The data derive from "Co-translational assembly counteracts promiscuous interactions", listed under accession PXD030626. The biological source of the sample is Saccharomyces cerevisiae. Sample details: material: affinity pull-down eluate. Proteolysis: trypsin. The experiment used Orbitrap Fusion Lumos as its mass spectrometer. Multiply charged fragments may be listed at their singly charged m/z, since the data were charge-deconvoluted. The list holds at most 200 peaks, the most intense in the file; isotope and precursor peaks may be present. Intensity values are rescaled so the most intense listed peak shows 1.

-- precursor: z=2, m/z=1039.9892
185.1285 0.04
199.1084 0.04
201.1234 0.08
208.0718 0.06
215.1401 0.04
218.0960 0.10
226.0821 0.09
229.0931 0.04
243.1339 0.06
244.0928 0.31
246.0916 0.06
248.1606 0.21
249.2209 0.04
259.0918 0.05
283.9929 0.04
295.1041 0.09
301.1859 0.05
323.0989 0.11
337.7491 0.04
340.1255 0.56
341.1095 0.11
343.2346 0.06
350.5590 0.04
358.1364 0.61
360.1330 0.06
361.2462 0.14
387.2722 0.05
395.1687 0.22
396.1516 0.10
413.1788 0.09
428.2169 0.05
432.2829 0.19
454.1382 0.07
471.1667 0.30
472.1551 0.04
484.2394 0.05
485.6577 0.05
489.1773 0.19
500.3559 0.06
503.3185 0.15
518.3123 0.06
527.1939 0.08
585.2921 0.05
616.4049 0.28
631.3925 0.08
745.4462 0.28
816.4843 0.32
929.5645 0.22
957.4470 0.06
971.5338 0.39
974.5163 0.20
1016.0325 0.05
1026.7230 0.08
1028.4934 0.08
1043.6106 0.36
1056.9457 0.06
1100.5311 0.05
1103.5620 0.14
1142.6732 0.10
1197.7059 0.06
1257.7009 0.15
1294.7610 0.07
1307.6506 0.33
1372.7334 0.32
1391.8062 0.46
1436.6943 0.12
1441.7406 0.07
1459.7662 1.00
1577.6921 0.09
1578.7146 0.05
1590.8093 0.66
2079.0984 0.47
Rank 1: ENNMMSDDVNLAELAALTK - 99%
Elemental formula: C85H143N23O33S2; Matched intensity: 62%; Protein's organism: Saccharomyces cerevisiae; Neutral mass: 2077.964 Da
Fragment annotation: y14 (1459.7662); y15 (1590.8093); b3 (358.1364); b3-H2O (340.1255); y10 (1043.6106); y13 (1372.7334); y8 (816.4843); b2 (244.0928); b4-H2O (471.1667); y6 (616.4049); y7 (745.4462); y9 (929.5645); y2 (248.1606); y4 (432.2829); b4 (489.1773); y5 (503.3185); y12 (1257.7009); y3 (361.2462); b3-NH3 (341.1095); int(NM-CO) (218.0960); y11 (1142.6732); b2-H2O (226.0821); int(NM) (246.0916); int(EL) (243.1339); int(NNM) (360.1330); y3-H2O (343.2346); int(NLAE) (428.2169); int(LT) (215.1401); int(NN) (229.0931); int(LA) (185.1285); b4-NH3 (472.1551)